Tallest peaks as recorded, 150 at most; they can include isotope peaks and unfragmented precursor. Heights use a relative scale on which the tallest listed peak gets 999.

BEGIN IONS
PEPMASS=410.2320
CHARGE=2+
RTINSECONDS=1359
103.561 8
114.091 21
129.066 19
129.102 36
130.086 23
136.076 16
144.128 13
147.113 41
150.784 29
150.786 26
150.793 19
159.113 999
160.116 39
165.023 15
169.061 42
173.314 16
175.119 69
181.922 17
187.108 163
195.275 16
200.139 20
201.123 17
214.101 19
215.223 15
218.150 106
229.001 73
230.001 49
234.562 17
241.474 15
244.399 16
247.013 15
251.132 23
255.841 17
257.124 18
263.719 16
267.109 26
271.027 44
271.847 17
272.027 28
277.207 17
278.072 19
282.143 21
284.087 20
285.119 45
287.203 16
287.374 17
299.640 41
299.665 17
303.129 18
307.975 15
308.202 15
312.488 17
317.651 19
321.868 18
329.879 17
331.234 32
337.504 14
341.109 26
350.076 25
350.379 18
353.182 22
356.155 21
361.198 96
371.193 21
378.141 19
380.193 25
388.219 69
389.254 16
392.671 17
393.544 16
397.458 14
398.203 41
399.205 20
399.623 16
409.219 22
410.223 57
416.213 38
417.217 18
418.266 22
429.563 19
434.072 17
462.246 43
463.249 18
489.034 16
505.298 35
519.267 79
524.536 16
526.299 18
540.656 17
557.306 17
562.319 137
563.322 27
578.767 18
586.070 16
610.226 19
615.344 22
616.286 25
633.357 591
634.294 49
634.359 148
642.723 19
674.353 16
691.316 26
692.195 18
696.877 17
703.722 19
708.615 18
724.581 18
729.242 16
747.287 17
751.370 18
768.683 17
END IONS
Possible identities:
* SVAGSSLAK (prob. 0.99)
Chemical formula: C34H62N10O13 | Monoisotopic mass: 818.4498 Da | Precursor mass error: -0.4 ppm | Protein's organism: Chlamydomonas reinhardtii | Precursor neutral mass: 818.449 Da | Residues the ladder does not order: S1-V2
Peak labels: internal AG (129.066), y1-H2O (129.102), y1-NH3 (130.086), y1 (147.113), a2 (159.113), a2+i (160.116), b2 (187.108), y2-H2O (200.139), y2-NH3 (201.123), y2 (218.150), internal AGSS (303.129), y3 (331.234), y4 (418.266), y5 (505.298), y6 (562.319), y6+i (563.322), y7-H2O (615.344), y7 (633.357), y7+i (634.359)

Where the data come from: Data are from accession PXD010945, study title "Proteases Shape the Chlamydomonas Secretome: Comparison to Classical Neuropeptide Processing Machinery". Organism(s): Chlamydomonas reinhardtii. Experimental condition: material: soluble secretome of mating gametes; extract: SDS-PAGE gel slice, tryptic digest. Proteolytic enzyme: trypsin. Recorded on Orbitrap Fusion.